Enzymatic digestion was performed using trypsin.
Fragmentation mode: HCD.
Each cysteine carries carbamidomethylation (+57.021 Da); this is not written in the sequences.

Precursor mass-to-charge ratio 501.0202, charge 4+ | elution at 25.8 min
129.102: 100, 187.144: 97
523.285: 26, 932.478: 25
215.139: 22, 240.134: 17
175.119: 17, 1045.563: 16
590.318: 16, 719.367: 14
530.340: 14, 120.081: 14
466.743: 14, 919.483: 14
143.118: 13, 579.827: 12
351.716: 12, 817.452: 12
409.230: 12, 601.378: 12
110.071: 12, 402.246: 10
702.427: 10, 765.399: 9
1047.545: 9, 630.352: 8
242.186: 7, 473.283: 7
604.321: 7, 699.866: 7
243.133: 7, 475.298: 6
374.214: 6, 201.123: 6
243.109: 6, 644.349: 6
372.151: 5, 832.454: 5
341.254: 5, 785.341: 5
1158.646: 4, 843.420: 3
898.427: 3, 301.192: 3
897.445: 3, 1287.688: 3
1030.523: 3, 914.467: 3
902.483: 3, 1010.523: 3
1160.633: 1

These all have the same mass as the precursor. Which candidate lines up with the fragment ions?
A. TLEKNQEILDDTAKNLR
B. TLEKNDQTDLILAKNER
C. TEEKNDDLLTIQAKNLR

Choice A, TLEKNQEILDDTAKNLR. Matched fragment ions of the b and y series: 20 for A, 3 for B and 5 for C.

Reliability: confident, 99%
Assigned peaks:
y1: 175.12
a2: 187.14
b2: 215.14
internal NQ: 243.11
internal LE: 243.13
y5++: 301.19
y6++: 351.72
internal NQE: 372.15
y3: 402.25
y7++: 409.23
y8++: 466.74
y9++: 523.29
y4: 530.34
y10++: 579.83
y5: 601.38
y11++: 644.35
y12-NH3++: 699.87
y6: 702.43
y13++: 765.40
y7: 817.45
b7: 843.42
y8-H2O: 914.47
y8: 932.48
y9: 1045.56
y10: 1158.65
y11: 1287.69